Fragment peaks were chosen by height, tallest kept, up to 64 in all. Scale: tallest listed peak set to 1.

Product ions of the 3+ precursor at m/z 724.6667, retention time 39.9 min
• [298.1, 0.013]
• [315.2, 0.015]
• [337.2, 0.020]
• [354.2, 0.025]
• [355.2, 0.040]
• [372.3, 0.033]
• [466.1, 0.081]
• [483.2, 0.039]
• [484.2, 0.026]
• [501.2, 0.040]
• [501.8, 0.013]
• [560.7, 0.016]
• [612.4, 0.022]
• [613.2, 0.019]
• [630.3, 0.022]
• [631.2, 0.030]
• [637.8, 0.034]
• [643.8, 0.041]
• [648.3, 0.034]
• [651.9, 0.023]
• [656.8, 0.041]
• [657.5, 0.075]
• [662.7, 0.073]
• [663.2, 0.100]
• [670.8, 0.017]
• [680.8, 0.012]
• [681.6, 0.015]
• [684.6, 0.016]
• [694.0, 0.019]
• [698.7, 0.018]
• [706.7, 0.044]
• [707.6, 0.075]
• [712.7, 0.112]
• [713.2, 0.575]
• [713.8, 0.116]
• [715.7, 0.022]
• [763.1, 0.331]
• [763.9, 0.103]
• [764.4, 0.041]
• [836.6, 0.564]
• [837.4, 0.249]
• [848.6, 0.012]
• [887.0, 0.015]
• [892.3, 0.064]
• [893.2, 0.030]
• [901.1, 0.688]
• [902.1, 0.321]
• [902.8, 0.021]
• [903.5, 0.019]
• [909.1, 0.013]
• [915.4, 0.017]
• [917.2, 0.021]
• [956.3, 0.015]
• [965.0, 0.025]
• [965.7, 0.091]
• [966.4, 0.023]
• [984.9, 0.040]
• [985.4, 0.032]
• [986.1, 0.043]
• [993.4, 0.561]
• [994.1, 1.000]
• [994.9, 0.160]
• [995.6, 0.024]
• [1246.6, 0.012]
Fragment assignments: 354.2 [b4-H2O] | 355.2 [b4-NH3] | 372.3 [b4] | 466.1 [b9-H2O²⁺] | 483.2 [b5-H2O] | 501.2 [b5] | 612.4 [y10²⁺] | 630.3 [b6-H2O] | 631.2 [b6-NH3] | 648.3 [b6] | 663.2 [y11²⁺] | 763.1 [y13²⁺] | 836.6 [y14²⁺] | 901.1 [y15²⁺] | 965.0 [y16²⁺] | 993.4 [y17²⁺]
Best hit: GEGQEFSITCLVDEEEMKK 90%
Calculated monoisotopic mass: 2170.9762 Da
Precursor error: +0.9 ppm
From protein: Inter-alpha-trypsin inhibitor heavy chain H1 (ITIH1, P19827)
Residues: 531-549
Measured neutral mass: 2170.978 Da
Peptide ends: one end was not made by the enzyme
Stretches of unproven order: G1-E2, S7-I8, C10-K19

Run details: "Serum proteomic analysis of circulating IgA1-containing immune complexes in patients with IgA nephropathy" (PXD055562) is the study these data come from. The sample comes from Homo sapiens. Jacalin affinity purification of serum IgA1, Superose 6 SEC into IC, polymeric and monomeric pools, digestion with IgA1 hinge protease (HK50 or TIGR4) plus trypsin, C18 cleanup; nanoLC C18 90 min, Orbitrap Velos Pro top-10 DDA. Sample details: material: blood serum; extract: monomeric IgA1 fraction. The protease here was trypsin. MS instrument: LTQ Orbitrap Velos. MS2 resolution: low (0.5 m/z tolerance).